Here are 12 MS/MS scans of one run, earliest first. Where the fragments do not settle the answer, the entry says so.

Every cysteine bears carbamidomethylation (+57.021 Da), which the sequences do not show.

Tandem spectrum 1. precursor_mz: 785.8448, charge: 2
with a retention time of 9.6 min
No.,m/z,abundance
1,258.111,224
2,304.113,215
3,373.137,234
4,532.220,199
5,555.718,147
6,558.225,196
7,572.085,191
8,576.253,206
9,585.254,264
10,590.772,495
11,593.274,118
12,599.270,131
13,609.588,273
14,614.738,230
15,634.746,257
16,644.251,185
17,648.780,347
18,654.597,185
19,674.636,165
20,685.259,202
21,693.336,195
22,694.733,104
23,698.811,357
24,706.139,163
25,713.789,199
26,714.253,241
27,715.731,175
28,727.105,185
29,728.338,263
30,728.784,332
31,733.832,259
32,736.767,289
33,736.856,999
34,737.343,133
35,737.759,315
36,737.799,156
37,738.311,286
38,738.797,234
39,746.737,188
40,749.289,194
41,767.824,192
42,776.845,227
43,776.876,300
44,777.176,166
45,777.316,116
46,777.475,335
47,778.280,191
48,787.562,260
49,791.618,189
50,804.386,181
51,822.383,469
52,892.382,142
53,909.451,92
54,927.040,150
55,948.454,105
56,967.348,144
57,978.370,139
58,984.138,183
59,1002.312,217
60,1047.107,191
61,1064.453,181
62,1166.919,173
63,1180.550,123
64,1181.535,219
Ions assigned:
y(7)	822.38
y(11)	1180.55
y(11)^2	590.77
y(13)^2 +ES	698.81
b(3) +SSE	304.11
b(8)	749.29
y(7)-18	804.39
y(8)-17	892.38
y(14)-98^2	693.34
b(4)-18	373.14
b(7)-18	644.25
precursor-98^2	736.86
precursor-18^2	776.85
precursor-17^2	777.32
Ranking:
1. SSESPSSSPSS(ph)PARK, probability 70%
2. SSESPSSSPS(ph)SPARK, probability 15%

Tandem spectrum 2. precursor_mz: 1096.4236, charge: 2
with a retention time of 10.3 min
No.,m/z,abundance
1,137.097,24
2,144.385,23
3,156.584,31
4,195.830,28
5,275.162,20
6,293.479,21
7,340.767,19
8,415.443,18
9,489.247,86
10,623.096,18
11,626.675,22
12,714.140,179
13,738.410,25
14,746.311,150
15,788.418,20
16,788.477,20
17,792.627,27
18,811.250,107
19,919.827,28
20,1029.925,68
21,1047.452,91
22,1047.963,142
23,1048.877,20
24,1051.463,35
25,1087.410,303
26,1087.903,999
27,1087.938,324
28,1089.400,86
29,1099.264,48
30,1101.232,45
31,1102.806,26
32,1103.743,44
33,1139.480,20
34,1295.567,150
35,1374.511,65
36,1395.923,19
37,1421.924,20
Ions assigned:
y(4)	489.25
y(10)	1089.40
y(13) +PST	1374.51
precursor-98^2	1047.45
precursor-18^2	1087.41
precursor-17^2	1087.90
Ranking:
1. QRSDDESPSTSSGSS(ph)DADQR, probability 10%
2. QRSDDESPSTSSGS(ph)SDADQR, probability 10%
3. QRSDDESPSTS(ph)SGSSDADQR, probability 10%
4. QRSDDESPSTSS(ph)GSSDADQR, probability 10%

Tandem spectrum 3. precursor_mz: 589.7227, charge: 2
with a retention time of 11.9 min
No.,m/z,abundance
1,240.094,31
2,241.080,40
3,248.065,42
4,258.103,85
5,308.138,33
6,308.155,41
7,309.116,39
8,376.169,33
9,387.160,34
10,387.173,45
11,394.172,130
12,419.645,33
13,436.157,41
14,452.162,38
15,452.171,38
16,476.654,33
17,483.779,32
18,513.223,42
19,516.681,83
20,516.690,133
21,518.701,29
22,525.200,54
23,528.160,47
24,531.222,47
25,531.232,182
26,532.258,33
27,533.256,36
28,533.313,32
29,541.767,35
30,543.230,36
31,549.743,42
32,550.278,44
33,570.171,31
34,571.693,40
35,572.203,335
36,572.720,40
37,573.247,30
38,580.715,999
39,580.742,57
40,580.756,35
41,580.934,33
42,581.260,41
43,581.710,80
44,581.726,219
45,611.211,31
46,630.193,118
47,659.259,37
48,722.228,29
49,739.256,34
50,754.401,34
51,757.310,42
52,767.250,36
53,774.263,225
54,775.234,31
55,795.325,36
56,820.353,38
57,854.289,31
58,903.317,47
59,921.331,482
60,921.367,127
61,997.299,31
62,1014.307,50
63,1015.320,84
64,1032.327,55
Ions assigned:
y(3) +SCK	394.17
y(4) +H	531.23
y(5) +Y(ph)	774.26
y(6) +F	921.33
y(7)^2 +Q	525.20
b(2) +EQ	258.10
b(7)	1032.33
y(3)-18	376.17
y(4)-18	513.22
y(6)-18	903.32
y(6)-18^2	452.16
y(7)-17^2	516.69
b(2)-18	240.09
b(2)-17	241.08
b(3)-18	387.16
b(4)-18	630.19
b(5)-18	767.25
b(6)-18	854.29
b(7)-18	1014.31
b(7)-17	1015.32
precursor-18^2	580.72
internal-FY(ph)H	528.16
Ranking:
1. EQFY(ph)HSCK, probability 99%

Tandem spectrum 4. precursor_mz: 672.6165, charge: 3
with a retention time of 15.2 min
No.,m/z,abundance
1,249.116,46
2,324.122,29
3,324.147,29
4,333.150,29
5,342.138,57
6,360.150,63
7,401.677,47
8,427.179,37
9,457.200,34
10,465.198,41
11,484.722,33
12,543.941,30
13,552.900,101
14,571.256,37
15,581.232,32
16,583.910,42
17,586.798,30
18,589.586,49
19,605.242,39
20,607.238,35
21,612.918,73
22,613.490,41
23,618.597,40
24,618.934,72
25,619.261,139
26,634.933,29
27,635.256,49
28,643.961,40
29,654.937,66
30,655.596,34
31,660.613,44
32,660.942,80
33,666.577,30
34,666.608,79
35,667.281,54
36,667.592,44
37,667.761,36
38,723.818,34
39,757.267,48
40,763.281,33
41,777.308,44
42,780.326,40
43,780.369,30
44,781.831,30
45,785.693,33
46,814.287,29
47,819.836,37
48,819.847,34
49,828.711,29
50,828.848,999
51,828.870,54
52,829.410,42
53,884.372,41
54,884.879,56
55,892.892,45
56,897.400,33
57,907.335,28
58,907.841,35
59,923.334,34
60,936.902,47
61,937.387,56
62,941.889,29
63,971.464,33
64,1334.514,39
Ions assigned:
y(13)^2	780.33
y(14)^2 +P	828.85
y(15)^2 +Q	892.89
b(4)	360.15
b(5) +P	457.20
b(6) +N	571.26
y(14)-18^2	819.85
y(15)-17^2	884.37
b(4)-18	342.14
precursor-18^3	666.61
y(15)-17^2 isotope	884.88
Ranking:
1. GSSQPNLSTSHSEQEY(ph)GK, probability 45%
2. GSSQPNLSTSHS(ph)EQEYGK, probability 10%

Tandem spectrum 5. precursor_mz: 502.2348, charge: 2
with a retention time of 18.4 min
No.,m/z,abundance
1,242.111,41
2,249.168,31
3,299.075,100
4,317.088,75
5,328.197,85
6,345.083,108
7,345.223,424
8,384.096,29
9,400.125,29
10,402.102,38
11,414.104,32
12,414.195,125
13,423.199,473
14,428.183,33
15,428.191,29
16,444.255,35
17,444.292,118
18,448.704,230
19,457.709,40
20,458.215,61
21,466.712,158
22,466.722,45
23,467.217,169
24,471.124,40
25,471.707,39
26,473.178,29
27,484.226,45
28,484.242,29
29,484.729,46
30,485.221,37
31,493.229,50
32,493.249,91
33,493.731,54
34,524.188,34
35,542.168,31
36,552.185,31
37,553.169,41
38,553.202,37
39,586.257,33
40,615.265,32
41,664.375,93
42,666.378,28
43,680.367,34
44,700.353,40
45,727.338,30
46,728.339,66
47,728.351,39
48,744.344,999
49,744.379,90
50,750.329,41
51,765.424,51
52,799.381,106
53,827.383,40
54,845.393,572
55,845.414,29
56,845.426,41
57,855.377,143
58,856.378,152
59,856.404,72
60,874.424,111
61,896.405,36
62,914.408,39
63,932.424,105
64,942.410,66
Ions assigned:
y(3) +AVR	345.22
y(4) +V	444.29
y(6) +Y(ph)G	744.34
y(7) +T	845.39
y(7)^2	423.20
y(8) +S	932.42
y(8)^2	466.71
y(3)-17	328.20
y(7)-18	827.38
y(7)-18^2	414.20
y(8)-18	914.41
y(8)-18^2	457.71
b(3)-18	242.11
b(5)-18	542.17
precursor-18^2	493.23
internal-TY(ph)-28	317.09
internal-TY(ph)	345.08
internal-Y(ph)GV	400.13
y(8)^2 isotope	467.22
precursor-18^2 isotope	493.73
Ranking:
1. ASTY(ph)GVAVR, probability 99%

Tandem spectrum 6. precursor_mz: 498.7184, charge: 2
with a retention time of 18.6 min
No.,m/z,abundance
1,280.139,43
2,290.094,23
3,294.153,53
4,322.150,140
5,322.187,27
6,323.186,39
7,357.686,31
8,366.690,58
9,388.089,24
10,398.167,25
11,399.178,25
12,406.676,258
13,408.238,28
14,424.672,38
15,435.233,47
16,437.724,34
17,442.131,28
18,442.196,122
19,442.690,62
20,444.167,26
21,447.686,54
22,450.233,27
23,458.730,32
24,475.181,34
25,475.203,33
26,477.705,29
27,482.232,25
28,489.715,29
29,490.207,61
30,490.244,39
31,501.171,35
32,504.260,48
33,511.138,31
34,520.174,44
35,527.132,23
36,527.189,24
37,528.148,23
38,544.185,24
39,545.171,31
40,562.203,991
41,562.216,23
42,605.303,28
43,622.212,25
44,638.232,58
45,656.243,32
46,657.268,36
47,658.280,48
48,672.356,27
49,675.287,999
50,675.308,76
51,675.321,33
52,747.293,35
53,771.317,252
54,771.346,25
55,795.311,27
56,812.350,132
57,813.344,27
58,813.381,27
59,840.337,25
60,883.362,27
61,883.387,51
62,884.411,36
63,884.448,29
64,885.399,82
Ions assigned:
y(4)	562.20
y(5) +L	675.29
y(6) +H	812.35
y(6)^2	406.68
y(7) +A	883.39
y(7)^2	442.20
b(3) +(ac)-AAH	322.15
b(4) +L	435.23
y(4)-18	544.19
y(4)-17	545.17
y(5)-18	657.27
y(6)-17	795.31
y(6)-17^2	398.17
b(5)-18	504.26
b(6)-18	747.29
a(3)	294.15
precursor-18^2	489.72
precursor-17^2	490.21
internal-AHL	322.19
internal-SY(ph)G	388.09
Ranking:
1. (ac)-AAHLSY(ph)GR, probability 90%

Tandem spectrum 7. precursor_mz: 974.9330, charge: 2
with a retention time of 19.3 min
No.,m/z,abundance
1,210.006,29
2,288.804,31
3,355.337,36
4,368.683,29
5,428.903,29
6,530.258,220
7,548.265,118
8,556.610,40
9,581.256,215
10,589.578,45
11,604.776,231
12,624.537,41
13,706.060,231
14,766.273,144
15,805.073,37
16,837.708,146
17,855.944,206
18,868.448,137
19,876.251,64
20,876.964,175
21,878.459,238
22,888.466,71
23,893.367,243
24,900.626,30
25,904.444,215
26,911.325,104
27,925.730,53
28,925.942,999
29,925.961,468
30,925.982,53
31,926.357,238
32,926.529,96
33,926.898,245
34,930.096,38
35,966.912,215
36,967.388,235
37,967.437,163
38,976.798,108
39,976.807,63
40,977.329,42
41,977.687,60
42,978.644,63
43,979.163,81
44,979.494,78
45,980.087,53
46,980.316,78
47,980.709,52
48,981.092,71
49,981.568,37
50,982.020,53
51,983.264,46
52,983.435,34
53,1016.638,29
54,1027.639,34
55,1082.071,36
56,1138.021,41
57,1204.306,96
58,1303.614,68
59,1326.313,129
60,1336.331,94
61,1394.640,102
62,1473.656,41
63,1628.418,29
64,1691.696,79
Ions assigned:
y(14)	1691.70
b(10)^2	604.78
y(5)-98	530.26
b(11)-18	1303.61
b(15)-17^2	893.37
precursor-98^2	925.94
Ranking:
1. TRSRS(ph)PESQVIGENT(ph)K, probability 15%
2. TRSRS(ph)PES(ph)QVIGENTK, probability 10%
3. TRS(ph)RS(ph)PESQVIGENTK, probability 5%
4. TRS(ph)RSPESQVIGENT(ph)K, probability 5%

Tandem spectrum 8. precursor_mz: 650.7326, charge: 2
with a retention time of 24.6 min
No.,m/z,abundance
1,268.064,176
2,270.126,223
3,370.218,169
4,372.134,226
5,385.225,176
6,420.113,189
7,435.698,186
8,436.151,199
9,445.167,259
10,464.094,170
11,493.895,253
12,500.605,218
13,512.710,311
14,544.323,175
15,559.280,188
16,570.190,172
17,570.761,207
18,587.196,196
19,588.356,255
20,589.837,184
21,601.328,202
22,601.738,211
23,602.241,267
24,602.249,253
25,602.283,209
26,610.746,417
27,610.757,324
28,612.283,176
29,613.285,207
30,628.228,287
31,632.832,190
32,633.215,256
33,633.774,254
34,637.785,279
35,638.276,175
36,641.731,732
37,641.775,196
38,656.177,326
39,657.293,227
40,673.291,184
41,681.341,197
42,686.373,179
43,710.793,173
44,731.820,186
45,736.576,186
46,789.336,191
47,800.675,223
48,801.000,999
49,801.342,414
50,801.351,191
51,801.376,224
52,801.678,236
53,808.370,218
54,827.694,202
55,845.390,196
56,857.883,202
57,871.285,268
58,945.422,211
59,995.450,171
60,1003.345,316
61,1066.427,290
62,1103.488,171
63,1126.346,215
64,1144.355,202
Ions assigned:
y(6)	1003.35
b(4)	656.18
b(7) +Y(ph)AR	1126.35
y(3)-17	385.23
y(5)-17	871.29
y(5)-17^2	436.15
a(2)	270.13
precursor-98^2	601.74
precursor-18^2	641.73
precursor-98^2 isotope	602.24
Ranking:
1. (pyro)-QWDY(ph)Y(ph)ARR, probability 90%

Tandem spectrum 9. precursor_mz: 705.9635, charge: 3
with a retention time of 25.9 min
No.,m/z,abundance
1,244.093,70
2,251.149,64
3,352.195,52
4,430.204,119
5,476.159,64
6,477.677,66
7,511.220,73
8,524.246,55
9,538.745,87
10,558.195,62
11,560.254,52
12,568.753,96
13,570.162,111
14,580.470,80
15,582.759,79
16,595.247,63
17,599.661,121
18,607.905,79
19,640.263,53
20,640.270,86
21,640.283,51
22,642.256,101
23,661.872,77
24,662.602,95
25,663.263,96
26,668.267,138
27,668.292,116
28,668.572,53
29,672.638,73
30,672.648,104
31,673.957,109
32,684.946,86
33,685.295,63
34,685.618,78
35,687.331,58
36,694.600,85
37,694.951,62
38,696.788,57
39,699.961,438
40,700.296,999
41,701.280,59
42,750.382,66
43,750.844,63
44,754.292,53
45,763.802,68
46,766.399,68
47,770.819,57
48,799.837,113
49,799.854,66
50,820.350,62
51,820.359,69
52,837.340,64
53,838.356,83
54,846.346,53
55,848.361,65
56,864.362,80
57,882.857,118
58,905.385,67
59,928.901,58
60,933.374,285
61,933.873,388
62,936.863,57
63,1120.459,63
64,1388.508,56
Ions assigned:
y(7)	837.34
y(14)^2	882.86
y(15)^2 +T	933.37
y(16)^3 +H	668.27
b(2) +IH	251.15
b(3) +T	352.20
b(5) +GD	524.25
b(9)^2	560.25
b(10)^2 +C	640.27
b(14)^2	848.36
precursor-18^3	699.96
precursor-17^3	700.30
internal-TGDR	430.20
y(15)^2 isotope	933.87
Ranking:
1. IHTGDRPY(ph)VCPFDGCNK, probability 90%

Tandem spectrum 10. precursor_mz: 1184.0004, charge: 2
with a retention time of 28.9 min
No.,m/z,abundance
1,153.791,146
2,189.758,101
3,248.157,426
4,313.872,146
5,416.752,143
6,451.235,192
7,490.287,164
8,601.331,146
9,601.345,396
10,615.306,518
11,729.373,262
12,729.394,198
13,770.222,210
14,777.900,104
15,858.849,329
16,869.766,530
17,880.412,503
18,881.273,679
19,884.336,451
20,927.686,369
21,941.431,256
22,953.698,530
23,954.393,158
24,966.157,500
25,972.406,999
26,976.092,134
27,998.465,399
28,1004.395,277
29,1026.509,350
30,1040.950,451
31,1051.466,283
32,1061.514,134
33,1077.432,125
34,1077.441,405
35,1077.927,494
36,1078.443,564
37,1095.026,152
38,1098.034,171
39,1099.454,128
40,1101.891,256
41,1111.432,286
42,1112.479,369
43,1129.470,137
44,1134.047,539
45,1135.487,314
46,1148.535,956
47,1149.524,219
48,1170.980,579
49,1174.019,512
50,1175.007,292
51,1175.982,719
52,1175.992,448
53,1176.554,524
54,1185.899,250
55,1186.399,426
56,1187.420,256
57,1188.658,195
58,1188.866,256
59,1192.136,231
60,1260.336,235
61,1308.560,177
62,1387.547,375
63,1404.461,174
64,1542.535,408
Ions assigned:
y(2) +TK	248.16
y(4) +EI	490.29
y(9)	1051.47
y(10) +P	1148.54
y(11) +C	1308.56
y(14)^2 +EY(ph)S	884.34
b(7)	729.37
b(8) +Y(ph)	972.41
b(12)	1387.55
y(17)-17^2	1004.40
b(8)-18	954.39
precursor-18^2	1175.01
Ranking:
1. TIQGSIEY(ph)SCPASNECEITK, probability 90%

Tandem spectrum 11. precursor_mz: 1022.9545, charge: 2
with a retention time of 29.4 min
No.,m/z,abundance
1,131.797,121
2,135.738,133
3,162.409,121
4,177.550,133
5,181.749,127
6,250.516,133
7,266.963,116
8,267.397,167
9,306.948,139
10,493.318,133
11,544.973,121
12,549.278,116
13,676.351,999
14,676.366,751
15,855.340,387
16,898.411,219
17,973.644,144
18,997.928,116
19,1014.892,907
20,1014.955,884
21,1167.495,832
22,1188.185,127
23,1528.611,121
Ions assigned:
y(6)	676.35
Ranking:
1. YMLTHQELAS(ph)DGEIETK, probability 35%
2. YMLT(ph)HQELASDGEIETK, probability 15%
3. Y(ph)MLTHQELASDGEIETK, probability 5%

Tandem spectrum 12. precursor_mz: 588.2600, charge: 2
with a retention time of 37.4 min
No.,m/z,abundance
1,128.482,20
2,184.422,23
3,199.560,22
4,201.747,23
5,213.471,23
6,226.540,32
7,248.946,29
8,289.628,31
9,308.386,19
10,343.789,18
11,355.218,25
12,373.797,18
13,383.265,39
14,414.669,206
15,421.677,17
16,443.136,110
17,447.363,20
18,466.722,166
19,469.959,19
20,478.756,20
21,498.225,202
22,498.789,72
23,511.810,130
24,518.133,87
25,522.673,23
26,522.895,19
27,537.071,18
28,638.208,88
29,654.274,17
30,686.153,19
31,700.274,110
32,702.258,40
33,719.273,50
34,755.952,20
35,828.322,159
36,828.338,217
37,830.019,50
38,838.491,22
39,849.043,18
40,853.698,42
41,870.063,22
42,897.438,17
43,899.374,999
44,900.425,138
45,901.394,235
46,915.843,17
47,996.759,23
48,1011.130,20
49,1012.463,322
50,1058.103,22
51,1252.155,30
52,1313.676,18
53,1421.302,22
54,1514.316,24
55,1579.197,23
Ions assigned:
y(4)	700.27
y(5) +Q	828.34
y(5)^2	414.67
y(6) +A	899.37
y(7) +L	1012.46
b(5)	719.27
y(7)-17^2	498.23
b(5)-17	702.26
internal-AQY(ph)	443.14
Ranking:
1. YLAQY(ph)YFK, probability 80%
2. YLAQYY(ph)FK, probability 15%

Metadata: This one is from Homo sapiens. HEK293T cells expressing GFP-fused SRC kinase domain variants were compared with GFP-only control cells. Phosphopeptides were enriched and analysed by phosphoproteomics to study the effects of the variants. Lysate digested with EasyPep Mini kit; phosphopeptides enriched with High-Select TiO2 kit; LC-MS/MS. Proteins were cut into peptides with trypsin.